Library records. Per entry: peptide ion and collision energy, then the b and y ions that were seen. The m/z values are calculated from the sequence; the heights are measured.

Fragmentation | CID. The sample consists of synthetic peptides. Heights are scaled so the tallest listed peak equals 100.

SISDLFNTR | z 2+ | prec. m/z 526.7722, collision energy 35
175.12 4 y(1)
201.12 25 b(2)
276.17 5 y(2)
288.16 6 b(3)
383.20 7 y(6)²⁺
390.21 17 y(3)
403.18 5 b(4)
426.71 14 y(7)²⁺
483.26 4 y(8)²⁺
516.27 16 b(5)
537.28 40 y(4)
650.36 8 y(5)
663.33 7 b(6)
765.39 10 y(6)
777.38 2 b(7)
852.42 100 y(7)
878.43 2 b(8)

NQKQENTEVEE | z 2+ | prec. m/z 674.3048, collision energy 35
243.11 6 b(2)
277.10 13 y(2)
371.20 3 b(3)
376.17 12 y(3)
422.20 1 b(7)²⁺
486.72 9 b(8)²⁺
499.26 6 b(4)
505.21 11 y(4)
536.26 18 b(9)²⁺
600.78 100 b(10)²⁺
606.26 12 y(5)
617.28 4 y(10)²⁺
628.30 19 b(5)
720.30 10 y(6)
742.35 16 b(6)
843.40 11 b(7)
849.35 4 y(7)
972.44 32 b(8)
977.41 9 y(8)
1071.51 72 b(9)
1105.50 20 y(9)
1200.55 3 b(10)

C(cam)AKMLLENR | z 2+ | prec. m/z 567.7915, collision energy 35
175.12 7 y(1)
232.08 14 b(2)
246.11 1 b(4)²⁺
266.15 1 y(4)²⁺
289.16 55 y(2)
302.65 2 b(5)²⁺
322.69 3 y(5)²⁺
359.19 3 b(6)²⁺
360.17 8 b(3)
388.21 3 y(6)²⁺
418.20 22 y(3)
423.71 3 b(7)²⁺
452.26 45 y(7)²⁺
480.74 1 b(8)²⁺
487.78 16 y(8)²⁺
491.21 30 b(4)
531.29 56 y(4)
604.29 22 b(5)
644.37 80 y(5)
717.38 15 b(6)
775.41 100 y(6)
846.42 37 b(7)
903.51 40 y(7)
960.46 7 b(8)
974.55 2 y(8)

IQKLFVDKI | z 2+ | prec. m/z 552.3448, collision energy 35
242.15 41 b(2)
260.20 22 y(2)
365.24 1 b(6)²⁺
370.24 11 b(3)
375.22 17 y(3)
422.75 4 b(7)²⁺
431.77 12 y(7)²⁺
474.29 18 y(4)
483.33 26 b(4)
486.80 100 b(8)²⁺
495.80 83 y(8)²⁺
621.36 35 y(5)
630.40 14 b(5)
729.47 25 b(6)
734.44 46 y(6)
844.49 48 b(7)
862.54 92 y(7)
972.59 7 b(8)
990.60 6 y(8)